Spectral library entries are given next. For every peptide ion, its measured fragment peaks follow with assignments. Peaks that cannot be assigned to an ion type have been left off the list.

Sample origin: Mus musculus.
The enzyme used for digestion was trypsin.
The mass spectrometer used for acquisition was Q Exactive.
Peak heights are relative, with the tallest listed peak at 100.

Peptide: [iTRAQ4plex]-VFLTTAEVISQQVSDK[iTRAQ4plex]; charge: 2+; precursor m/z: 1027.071
120.081 6 imm. F
145.108 47 tag ion
173.092 4 int. TA
201.087 5 int. AE
216.098 8 int. SQ
216.182 21 a_1
244.177 42 b_1
291.214 100 y_1
300.155 6 int. AEV
302.134 8 int. TAE
344.157 8 int. SQQ
363.251 8 a_2
391.246 51 b_2
401.202 6 int. TAEV
403.183 7 int. TTAE
406.241 17 y_2
443.225 4 int. SQQV
457.239 4 int. ISQQ
475.263 4 y_3-H2O
476.335 25 a_3
493.274 52 y_3
504.330 45 b_3
587.368 35 b_4-H2O
592.342 26 y_4
605.378 14 b_4
688.416 19 b_5-H2O
702.393 5 y_5-H2O
703.374 11 y_5-NH3
706.429 8 b_5
720.400 12 y_5
759.451 20 b_6-H2O
777.461 8 b_6
831.430 10 y_6-NH3
848.460 8 y_6
878.507 4 a_7
888.497 4 b_7-H2O
906.505 26 b_7
917.482 4 y_7-H2O
935.492 35 y_7
1005.575 8 b_8
1048.575 17 y_8
1147.642 10 y_9
1276.690 4 y_10
1347.723 5 y_11
1448.766 5 y_12
1549.817 4 y_13
Confidence: confident

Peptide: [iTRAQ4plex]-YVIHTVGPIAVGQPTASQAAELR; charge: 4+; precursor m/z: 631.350
101.071 13 imm. Q
110.071 34 imm. H
136.076 18 imm. Y
145.109 45 tag ion
155.082 11 int. GP
171.113 21 int. AV
175.119 37 y_1
181.097 19 int. PT-H2O
186.087 10 int. GQ
199.108 12 int. PT
288.203 32 y_2
329.196 15 b_4 2+
339.203 10 int. GPIA
370.714 19 b_5-H2O 2+
379.719 23 b_5 2+
407.241 17 b_2
448.759 9 b_7-H2O 2+
457.765 62 b_7 2+
488.283 22 y_4
506.291 23 b_8 2+
520.326 29 b_3
522.277 11 y_10 2+
559.320 37 y_5
562.833 77 b_9 2+
598.352 100 b_10 2+
647.886 15 b_11 2+
657.385 14 b_4
687.378 18 y_6
740.424 16 b_13 2+
758.437 10 b_5
774.411 51 y_7
839.493 15 b_6-H2O
845.449 47 y_8
914.524 18 b_7
946.495 27 y_9
1025.537 20 y_10-H2O
1043.549 57 y_10
Confidence: confident

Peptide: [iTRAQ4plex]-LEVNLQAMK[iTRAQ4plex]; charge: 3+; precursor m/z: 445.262
101.071 8 imm. Q
104.053 4 imm. M
145.108 19 tag ion
186.124 7 int. VN-CO
214.118 7 int. VN
230.198 6 a_1
258.193 12 b_1
291.215 100 y_1
359.241 4 a_2
387.236 42 b_2
422.255 39 y_2
458.309 8 a_3
468.294 4 b_3-H2O
486.304 40 b_3
493.292 44 y_3
572.353 7 a_4
600.347 78 b_4
604.324 20 y_4-NH3
621.350 2 y_4
713.431 8 b_5
Confidence: confident

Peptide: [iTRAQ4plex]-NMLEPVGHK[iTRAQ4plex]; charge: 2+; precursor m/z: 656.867
110.071 25 imm. H
145.109 63 tag ion
231.157 9 a_1
259.152 60 b_1
291.215 100 y_1
362.197 16 a_2
390.193 67 b_2
428.273 37 y_2
475.281 19 a_3
485.295 54 y_3
503.277 36 b_3
584.363 12 y_4
632.320 41 b_4
681.417 91 y_5
729.375 4 b_5
792.450 17 y_6-H2O
923.542 7 y_7
1054.582 5 y_8
Confidence: confident

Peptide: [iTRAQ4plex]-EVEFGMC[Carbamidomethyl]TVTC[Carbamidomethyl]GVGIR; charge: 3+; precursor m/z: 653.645
104.053 19 imm. M
120.081 9 imm. F
133.043 20 imm. C(cam)
145.109 11 tag ion
158.092 5 y_1-NH3
173.129 8 int. TV-CO
175.119 27 y_1
201.123 5 int. TV
218.059 4 int. C[Carbamidomethyl]G
234.091 4 int. C[Carbamidomethyl]T-CO
244.075 4 int. C[Carbamidomethyl]T-H2O
246.157 7 a_1
262.086 7 int. C[Carbamidomethyl]T
274.152 22 b_1
288.203 4 y_2
317.128 4 int. C[Carbamidomethyl]GV
319.107 6 int. TC[Carbamidomethyl]G
328.198 7 y_3-NH3
345.224 23 y_3
373.220 18 b_2
444.293 6 y_4
474.268 8 a_3
484.288 3 y_5-NH3
501.314 31 y_5
502.263 50 b_3
621.337 7 a_4
649.332 22 b_4
661.345 31 y_6
706.353 100 b_5
762.393 69 y_7
809.399 6 a_6
837.395 15 b_6
861.462 19 y_8
962.509 15 y_9
963.514 16 y_9 M+1
1080.459 3 b_8-H2O
1122.538 4 y_10
1123.542 6 y_10 M+1
Confidence: confident